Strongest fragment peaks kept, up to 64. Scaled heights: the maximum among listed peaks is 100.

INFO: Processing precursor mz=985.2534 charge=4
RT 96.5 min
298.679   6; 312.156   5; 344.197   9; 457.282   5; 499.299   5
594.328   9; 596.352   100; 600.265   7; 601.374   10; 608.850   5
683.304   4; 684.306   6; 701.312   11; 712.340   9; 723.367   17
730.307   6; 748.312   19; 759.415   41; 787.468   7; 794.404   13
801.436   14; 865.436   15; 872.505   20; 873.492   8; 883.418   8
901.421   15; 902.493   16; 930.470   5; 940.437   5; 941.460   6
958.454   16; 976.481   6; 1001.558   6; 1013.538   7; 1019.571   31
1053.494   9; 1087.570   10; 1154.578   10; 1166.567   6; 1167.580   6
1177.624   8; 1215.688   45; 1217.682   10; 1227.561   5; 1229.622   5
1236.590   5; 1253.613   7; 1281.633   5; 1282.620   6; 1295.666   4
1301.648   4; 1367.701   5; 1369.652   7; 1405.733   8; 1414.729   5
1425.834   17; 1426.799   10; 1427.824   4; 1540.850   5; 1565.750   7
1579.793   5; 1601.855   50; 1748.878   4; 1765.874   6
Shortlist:
1) TVPVSSNDTPPSALQEAAPLTSSM(ox)DPLPVFLYPPVQR, strong
Elemental formula: C176H277N43O57S
Calculated monoisotopic mass: 3936.9819 Da
Source protein: Pogo transposable element with ZNF domain (POGZ, Q7Z3K3)
Protein positions: 699-735
Species: Homo sapiens
Neutral mass: 3936.984 Da
Fragment ions:
298.679   6 y(5)^2; 312.156   5 n/a; 344.197   9 int(PVF); 457.282   5 int(LPVF); 499.299   5 y(4)
594.328   9 int(PPSALQ); 596.352   100 y(5); 600.265   7 int(PVSSND); 601.374   10 n/a; 608.850   5 n/a
683.304   4 n/a; 684.306   6 n/a; 701.312   11 n/a; 712.340   9 n/a; 723.367   17 n/a
730.307   6 n/a; 748.312   19 n/a; 759.415   41 y(6); 787.468   7 n/a; 794.404   13 n/a
801.436   14 n/a; 865.436   15 n/a; 872.505   20 y(7); 873.492   8 n/a; 883.418   8 b(9)-18
901.421   15 b(9); 902.493   16 n/a; 930.470   5 n/a; 940.437   5 n/a; 941.460   6 n/a
958.454   16 n/a; 976.481   6 n/a; 1001.558   6 n/a; 1013.538   7 n/a; 1019.571   31 y(8)
1053.494   9 n/a; 1087.570   10 n/a; 1154.578   10 n/a; 1166.567   6 n/a; 1167.580   6 n/a
1177.624   8 n/a; 1215.688   45 y(10); 1217.682   10 n/a; 1227.561   5 n/a; 1229.622   5 n/a
1236.590   5 b(13)-17; 1253.613   7 b(13); 1281.633   5 n/a; 1282.620   6 n/a; 1295.666   4 n/a
1301.648   4 n/a; 1367.701   5 n/a; 1369.652   7 n/a; 1405.733   8 n/a; 1414.729   5 n/a
1425.834   17 y(12); 1426.799   10 n/a; 1427.824   4 n/a; 1540.850   5 y(13); 1565.750   7 n/a
1579.793   5 n/a; 1601.855   50 n/a; 1748.878   4 n/a; 1765.874   6 b(18)

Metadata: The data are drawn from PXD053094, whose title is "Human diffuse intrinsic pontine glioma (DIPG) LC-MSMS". Species: Homo sapiens. Conditions of this sample: material: anti-Flag immunoprecipitate from whole-cell lysate; extract: Flag affinity pull-down, SDS-PAGE gel bands. Proteolysis: trypsin. These are HCD spectra acquired on Q Exactive HF.